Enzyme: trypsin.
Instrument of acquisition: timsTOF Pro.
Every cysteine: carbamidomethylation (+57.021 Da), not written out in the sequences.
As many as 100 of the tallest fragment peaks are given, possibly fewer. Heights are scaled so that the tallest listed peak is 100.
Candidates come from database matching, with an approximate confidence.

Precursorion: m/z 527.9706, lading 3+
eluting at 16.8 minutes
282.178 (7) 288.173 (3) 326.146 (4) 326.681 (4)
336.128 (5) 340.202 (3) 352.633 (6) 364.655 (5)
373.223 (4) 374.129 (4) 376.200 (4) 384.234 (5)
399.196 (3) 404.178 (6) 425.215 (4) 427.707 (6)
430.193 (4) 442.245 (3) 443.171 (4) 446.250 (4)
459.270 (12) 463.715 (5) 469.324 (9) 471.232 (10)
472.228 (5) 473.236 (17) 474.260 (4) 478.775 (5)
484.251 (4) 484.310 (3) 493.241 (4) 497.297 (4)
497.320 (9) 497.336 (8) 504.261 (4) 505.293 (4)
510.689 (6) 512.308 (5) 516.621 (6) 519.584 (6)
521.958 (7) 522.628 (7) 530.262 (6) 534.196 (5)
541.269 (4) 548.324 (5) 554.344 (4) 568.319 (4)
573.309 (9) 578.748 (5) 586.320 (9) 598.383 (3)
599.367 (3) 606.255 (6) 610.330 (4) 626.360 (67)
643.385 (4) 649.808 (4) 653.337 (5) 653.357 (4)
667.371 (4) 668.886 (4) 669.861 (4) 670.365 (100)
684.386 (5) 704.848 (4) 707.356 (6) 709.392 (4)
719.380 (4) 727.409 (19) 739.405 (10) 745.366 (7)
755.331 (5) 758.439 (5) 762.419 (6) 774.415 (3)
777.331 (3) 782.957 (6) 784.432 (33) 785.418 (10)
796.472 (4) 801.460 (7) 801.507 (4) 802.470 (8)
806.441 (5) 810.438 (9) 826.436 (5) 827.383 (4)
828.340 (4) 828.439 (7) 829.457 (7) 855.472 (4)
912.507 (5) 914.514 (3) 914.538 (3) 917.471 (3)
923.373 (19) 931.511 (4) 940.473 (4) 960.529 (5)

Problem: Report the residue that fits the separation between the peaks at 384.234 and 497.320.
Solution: The gap equals 113.086 and corresponds to leucine or isoleucine (L/I), which has a residue mass of 113.084.

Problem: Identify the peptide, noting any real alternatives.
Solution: RGGLIETGKPNNLGR [90%]

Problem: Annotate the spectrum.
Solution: internal PNN at 326.15, b_4+ at 384.23, internal NNLG at 399.20, y_4-NH3+ at 442.25, y_4+ at 459.27, a_5+ at 469.32, y_9++ at 478.78, b_5+ at 497.32, b_10++ at 505.29, parent-H2O+++ at 521.96, y_5+ at 573.31, b_12-H2O++ at 610.33, b_6+ at 626.36, y_6-NH3+ at 653.34, b_13-NH3++ at 667.37, y_6+ at 670.37, b_7-H2O+ at 709.39, b_7+ at 727.41, b_8+ at 784.43, y_8+ at 855.47

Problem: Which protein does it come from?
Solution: Uracil-xanthine permease, hypothetical (BruAb2_0565, Q578F2), residues 265 to 279.